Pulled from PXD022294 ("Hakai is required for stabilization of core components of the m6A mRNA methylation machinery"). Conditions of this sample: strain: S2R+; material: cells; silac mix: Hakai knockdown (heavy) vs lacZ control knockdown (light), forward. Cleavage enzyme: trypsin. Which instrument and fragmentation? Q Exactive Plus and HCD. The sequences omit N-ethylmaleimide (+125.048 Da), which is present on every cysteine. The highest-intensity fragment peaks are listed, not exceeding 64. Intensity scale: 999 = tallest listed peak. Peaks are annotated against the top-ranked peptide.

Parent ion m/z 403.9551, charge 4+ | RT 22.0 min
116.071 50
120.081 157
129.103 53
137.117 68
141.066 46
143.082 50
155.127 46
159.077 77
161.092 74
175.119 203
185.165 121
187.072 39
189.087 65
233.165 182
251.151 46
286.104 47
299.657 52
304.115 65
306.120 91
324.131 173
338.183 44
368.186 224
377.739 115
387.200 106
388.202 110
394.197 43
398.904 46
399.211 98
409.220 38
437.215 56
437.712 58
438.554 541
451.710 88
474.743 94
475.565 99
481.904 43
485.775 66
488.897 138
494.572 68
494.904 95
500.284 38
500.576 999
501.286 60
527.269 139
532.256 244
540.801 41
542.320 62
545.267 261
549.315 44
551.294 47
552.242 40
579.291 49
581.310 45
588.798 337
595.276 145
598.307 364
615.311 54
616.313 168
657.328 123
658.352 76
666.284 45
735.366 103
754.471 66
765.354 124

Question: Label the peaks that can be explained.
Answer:
int. GE-CO: 159.077
y1+: 175.119
int. GE: 187.072
int. HL: 251.151
y5++: 299.657
int. GEH-H2O: 306.120
int. GEH: 324.131
y6++: 368.186
y3+: 399.211
a4+: 409.220
b4+: 437.215
y11+++: 438.554
y8++: 474.743
y13+++: 500.576
y4+: 527.269
y9++: 532.256
y10++: 588.798
y5+: 598.307
y11++: 657.328
y6+: 735.366

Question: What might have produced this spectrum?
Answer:
* LGEHLDNVHAQSHR	99%